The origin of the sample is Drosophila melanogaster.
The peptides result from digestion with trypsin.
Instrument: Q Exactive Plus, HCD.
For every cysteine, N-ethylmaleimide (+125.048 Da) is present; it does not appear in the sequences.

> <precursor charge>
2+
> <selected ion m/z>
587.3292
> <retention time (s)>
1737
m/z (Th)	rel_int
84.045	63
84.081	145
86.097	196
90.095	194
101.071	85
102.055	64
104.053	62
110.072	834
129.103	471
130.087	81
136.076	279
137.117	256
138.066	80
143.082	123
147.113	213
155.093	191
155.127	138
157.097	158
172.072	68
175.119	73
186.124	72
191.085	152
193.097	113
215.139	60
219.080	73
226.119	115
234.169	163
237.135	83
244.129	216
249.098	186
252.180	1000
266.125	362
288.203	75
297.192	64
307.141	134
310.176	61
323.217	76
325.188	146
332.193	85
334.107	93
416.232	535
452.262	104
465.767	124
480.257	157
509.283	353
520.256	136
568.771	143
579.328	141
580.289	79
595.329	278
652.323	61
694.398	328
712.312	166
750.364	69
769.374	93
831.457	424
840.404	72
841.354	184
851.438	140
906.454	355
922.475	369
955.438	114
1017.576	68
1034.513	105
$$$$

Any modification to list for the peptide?
Yes. Mods: a heavy SILAC label on K12.

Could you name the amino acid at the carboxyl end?
Lysine, i.e. K.

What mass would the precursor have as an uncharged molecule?
Multiplying (m/z − 1.00728) by 2 gives a neutral mass of 1172.644 Da.

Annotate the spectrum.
{"110.072": "immonium H", "129.103": "a2", "137.117": "y1-H2O", "143.082": "internal AA", "155.127": "y1", "157.097": "b2", "226.119": "b3-H2O", "234.169": "y2-H2O", "237.135": "internal VH", "244.129": "b3", "252.180": "y2", "323.217": "y3", "325.188": "b4-H2O", "416.232": "y8 2+", "452.262": "a5", "465.767": "y9 2+", "480.257": "b5", "509.283": "y10 2+", "579.328": "b6", "595.329": "y6", "694.398": "y7", "831.457": "y8", "851.438": "b9", "922.475": "b10"}

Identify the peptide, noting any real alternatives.
GVSVHVSNAAPK[+8.0142] - secure, 99%

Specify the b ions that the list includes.
b2, b3, b5, b6, b9 and b10.

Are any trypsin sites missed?
Count: 0.

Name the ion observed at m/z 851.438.
The ion observed at m/z 851.438 is b9. It represents the first 9 residues (GVSVHVSNA), charge 1+.